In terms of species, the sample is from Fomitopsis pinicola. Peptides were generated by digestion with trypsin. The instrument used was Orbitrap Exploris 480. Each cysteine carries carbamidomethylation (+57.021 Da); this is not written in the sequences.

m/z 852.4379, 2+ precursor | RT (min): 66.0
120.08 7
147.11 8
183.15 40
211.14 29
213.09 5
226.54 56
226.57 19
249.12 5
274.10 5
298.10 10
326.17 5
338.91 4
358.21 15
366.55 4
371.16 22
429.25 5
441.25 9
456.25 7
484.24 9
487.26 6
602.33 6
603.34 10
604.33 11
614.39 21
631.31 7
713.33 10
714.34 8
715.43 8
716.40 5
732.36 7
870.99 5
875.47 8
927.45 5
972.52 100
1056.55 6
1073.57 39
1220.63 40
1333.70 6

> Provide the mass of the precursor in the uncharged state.
That works out to 1702.861 Da: (m/z − 1.00728) × 2.

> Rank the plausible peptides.
ASDPIFTPCTPTGVIK [confident]

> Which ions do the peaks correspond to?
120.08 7 Imm-F
147.11 8 y1
183.15 40 internal PI-CO
211.14 29 internal PI
213.09 5 internal DP
226.54 56 ?
226.57 19 ?
249.12 5 internal FT
274.10 5 b3
298.10 10 ?
326.17 5 internal DPI
338.91 4 ?
358.21 15 internal PIF
366.55 4 ?
371.16 22 b4
429.25 5 ?
441.25 9 ?
456.25 7 a5
484.24 9 b5
487.26 6 ?
602.33 6 ?
603.34 10 ?
604.33 11 ?
614.39 21 y6
631.31 7 b6
713.33 10 ?
714.34 8 b7-H2O
715.43 8 y7
716.40 5 ?
732.36 7 b7
870.99 5 ?
875.47 8 y8
927.45 5 ?
972.52 100 y9
1056.55 6 y10-NH3
1073.57 39 y10
1220.63 40 y11
1333.70 6 y12

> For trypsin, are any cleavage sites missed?
No.

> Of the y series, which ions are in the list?
y1, y6, y7, y8, y9, y10, y11 and y12.

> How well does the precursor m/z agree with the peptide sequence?
The expected m/z is 852.4373, making the error +0.7 ppm.